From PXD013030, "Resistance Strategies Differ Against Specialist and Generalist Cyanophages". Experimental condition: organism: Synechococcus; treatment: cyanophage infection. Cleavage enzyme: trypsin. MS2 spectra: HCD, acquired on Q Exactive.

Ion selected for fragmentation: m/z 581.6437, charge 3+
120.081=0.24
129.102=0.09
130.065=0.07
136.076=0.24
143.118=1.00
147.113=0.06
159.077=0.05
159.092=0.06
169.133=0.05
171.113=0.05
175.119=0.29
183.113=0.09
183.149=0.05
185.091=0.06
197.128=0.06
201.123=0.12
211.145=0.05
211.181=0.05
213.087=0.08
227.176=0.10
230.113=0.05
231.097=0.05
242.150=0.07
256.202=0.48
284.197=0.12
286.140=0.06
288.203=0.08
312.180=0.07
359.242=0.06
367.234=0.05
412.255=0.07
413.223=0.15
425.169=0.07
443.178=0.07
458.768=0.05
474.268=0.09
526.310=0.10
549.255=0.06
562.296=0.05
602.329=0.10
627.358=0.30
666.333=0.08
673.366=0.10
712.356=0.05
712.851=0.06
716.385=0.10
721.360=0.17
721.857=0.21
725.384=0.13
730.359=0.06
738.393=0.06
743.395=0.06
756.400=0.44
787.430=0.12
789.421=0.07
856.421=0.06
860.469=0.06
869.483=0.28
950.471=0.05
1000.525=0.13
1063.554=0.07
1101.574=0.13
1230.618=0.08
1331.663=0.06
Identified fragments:
175.119	y1 +R
312.180	y2 +H
413.223	y3 +T
526.310	y4 +L
627.358	y5 +T
756.400	y6 +E
869.483	y7 +I
1000.525	y8 +M
1101.574	y9 +T
1230.618	y10 +E
1331.663	y11 +T
666.333	y11²⁺
730.359	y12²⁺ +Q
171.113	b1 +(+57.02)-I
284.197	b2 +L
412.255	b3 +Q
743.395	b6 +TET
738.393	y6-H2O
721.360	y12-H2O²⁺
721.857	y12-NH3²⁺
725.384	b6-H2O
856.421	b7-H2O
143.118	a1
256.202	a2
213.087	TE-H2O internal
230.113	QT internal
231.097	TE internal
242.150	LQ internal
Peptide candidates:
* (+57.02)-ILQTETMIETLTHR	0.90
PTMs: carbamidomethylation on the N-terminus | Molecular formula: C74H127N21O25S | Share of listed intensity explained: 63% | Residues whose order the peaks leave open: none